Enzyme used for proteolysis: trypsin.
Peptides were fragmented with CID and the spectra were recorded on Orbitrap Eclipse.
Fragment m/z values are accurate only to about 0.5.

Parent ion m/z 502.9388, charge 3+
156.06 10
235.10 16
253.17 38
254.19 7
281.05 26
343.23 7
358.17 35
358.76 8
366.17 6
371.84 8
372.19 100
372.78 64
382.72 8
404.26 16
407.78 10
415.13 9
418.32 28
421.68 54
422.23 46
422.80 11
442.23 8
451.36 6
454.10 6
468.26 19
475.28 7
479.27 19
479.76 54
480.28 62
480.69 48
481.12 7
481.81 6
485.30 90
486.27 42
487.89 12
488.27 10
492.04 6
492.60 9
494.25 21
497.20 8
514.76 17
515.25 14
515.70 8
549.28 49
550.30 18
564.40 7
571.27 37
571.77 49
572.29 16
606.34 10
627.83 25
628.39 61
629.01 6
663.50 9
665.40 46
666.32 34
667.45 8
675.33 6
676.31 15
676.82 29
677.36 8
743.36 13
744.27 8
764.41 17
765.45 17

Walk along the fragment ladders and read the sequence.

The precursor at m/z 502.9388, charge 3+, has a neutral mass of 1505.795 Da.

y fragments, read from the C-terminus, starting with one water and one proton (19.018):
y1 156.06: +137.04 = H
y2 253.17: +97.11 = P
y3 366.17: +113.00 = L/I
y4 479.27: +113.10 = L/I
y5 665.40: +186.13 = W
y6 764.41: +99.01 = V
Spacing between the final y ion and MH+: 742.39 = a stretch of undetermined residues

b series, N-terminal residue first, counted from a proton (1.007):
b2 549.28: +548.27 = a gap that could be D + E, or F + P, or L/I + M, or M(+15.99) + P, after taking off the terminal +304.21
b3 606.34: +57.06 = G
b4 743.36: +137.02 = H

What the steps support is <548.27>GHVWLLPH; they leave the rest open. I and L are not distinguished.

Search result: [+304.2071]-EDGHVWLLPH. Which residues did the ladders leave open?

548.27 = [+304.2071]-ED (calculated 548.277)
Whole peptide: calculated 1505.795 Da, measured 1505.795.

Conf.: 0.99
Explained peaks: 156.06 [y1]; 235.10 [y2-H2O]; 253.17 [y2]; 366.17 [y3]; 372.19 [b4 2+]; 382.72 [y6 2+]; 421.68 [b5 2+]; 451.36 [y7 2+]; 479.27 [y4]; 479.76 [y8 2+]; 497.20 [precursor-H2O 3+]; 514.76 [b6 2+]; 549.28 [b2]; 550.30 [b2 M+1]; 571.77 [b7 2+]; 606.34 [b3]; 627.83 [b8 2+]; 665.40 [y5]; 676.31 [b9 2+]; 743.36 [b4]; 744.27 [b4 M+1]; 764.41 [y6]